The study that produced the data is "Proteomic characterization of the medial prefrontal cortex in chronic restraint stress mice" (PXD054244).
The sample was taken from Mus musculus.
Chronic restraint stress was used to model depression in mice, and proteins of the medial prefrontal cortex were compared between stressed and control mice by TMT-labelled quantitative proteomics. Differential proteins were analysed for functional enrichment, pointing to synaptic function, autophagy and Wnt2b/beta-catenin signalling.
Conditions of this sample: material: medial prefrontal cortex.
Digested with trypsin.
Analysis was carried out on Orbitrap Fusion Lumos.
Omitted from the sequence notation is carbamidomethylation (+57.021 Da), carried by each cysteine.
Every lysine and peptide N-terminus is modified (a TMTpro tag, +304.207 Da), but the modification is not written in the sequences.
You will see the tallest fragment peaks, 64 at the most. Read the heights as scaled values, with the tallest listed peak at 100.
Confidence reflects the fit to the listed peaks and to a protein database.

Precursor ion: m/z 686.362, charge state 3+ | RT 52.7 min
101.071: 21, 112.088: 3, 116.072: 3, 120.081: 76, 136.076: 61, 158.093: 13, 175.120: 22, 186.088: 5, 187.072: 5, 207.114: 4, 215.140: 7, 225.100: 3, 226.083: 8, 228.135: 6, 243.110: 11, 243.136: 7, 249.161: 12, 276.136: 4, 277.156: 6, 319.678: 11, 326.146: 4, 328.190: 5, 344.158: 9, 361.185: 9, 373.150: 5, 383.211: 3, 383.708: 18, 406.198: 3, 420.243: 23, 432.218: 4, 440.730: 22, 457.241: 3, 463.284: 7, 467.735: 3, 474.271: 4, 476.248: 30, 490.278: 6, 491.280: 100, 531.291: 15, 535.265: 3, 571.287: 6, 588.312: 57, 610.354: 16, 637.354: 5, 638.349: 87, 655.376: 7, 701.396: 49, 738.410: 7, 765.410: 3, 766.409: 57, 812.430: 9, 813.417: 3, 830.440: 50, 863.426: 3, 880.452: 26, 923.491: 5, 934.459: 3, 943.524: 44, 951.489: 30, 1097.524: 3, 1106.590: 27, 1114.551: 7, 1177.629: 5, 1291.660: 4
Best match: DAFQNAYLELGGLGER, very high
Elemental formula: C85[13C]7H142N22[15N]2O29
Theoretical neutral mass: 2056.0550 Da
Bonds covered: 14 of 15
Protein: Sodium/potassium-transporting ATPase subunit alpha-1 (Atp1a1, Q8VDN2)
Protein positions: 536-551
Organism: Mus musculus
Precursor neutral mass: 2056.064 Da
Explained peaks:
101.071	imm(Q)
112.088	imm(R-NH3)
120.081	imm(F)
136.076	imm(Y)
158.093	y1-NH3
175.120	y1
186.088	int. NA
187.072	int. GE
215.140	int. LE-CO
228.135	int. LGG
243.110	int. QN
243.136	int. LE
249.161	int. YL-CO
276.136	int. FQ
277.156	int. YL
344.158	y3-NH3
361.185	y3
406.198	int. YLE
420.243	b1
457.241	y4-NH3
463.284	a2
474.271	y4
491.280	b2
531.291	y5
571.287	y6-NH3
588.312	y6
610.354	a3
638.349	b3
701.396	y7
738.410	a4
766.409	b4
812.430	y8-H2O
813.417	y8-NH3
830.440	y8
863.426	b5-NH3
880.452	b5
923.491	a6
934.459	b6-NH3
943.524	y9
951.489	b6
1097.524	b7-NH3
1106.590	y10
1114.551	b7
1177.629	y11
1291.660	y12